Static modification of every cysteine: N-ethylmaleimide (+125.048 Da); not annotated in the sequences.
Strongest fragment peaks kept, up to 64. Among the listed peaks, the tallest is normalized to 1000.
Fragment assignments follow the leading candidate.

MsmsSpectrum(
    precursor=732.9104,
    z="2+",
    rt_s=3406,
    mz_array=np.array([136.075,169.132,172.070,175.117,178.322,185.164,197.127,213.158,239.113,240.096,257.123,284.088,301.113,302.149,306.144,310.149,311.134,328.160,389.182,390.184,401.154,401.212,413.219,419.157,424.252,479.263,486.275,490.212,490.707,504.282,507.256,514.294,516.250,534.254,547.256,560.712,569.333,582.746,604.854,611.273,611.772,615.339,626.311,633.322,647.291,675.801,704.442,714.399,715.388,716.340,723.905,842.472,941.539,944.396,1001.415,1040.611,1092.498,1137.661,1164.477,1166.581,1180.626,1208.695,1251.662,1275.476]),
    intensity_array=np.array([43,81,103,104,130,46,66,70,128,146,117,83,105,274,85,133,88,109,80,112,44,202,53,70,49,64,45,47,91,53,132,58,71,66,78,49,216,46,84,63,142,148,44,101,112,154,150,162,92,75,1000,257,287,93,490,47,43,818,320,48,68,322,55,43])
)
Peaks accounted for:
175.12 y1
401.21 y3
514.29 y4
615.34 y5
842.47 y7
941.54 y8
1040.61 y9
1137.66 y10
569.33 y10(2+)
1208.70 y11
604.85 y11(2+)
257.12 b2
328.16 b3
413.22 y7-NH3(2+)
239.11 b2-H2O
240.10 b2-NH3
310.15 b3-H2O
311.13 b3-NH3
507.26 b5-NH3
723.91 parent-H2O(2+)
169.13 internal PV-CO
197.13 internal PV
424.25 internal PVVQ
Top hit: QQAPVVQVTLPER, probability 0.99
Modifications: none
Molecular formula: C64H109N19O20
Bonds covered: 9 of 12
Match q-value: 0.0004
Neutral mass: 1463.806 Da
Order taken from the database: Q7-V8, P11-E12

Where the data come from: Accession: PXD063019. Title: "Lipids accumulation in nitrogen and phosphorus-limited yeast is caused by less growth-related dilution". The study covers Yarrowia lipolytica and Rhodotorula toruloides. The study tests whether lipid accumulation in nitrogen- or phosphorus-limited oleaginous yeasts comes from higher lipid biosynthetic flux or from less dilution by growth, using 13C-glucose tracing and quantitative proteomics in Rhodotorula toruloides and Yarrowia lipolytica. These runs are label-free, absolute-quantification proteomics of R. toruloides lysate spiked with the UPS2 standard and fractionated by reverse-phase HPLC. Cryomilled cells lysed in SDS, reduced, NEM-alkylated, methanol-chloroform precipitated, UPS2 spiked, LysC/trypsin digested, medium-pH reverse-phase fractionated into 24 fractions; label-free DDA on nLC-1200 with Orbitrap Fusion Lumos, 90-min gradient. Proteolysis was carried out with trypsin. Fragmentation type: HCD.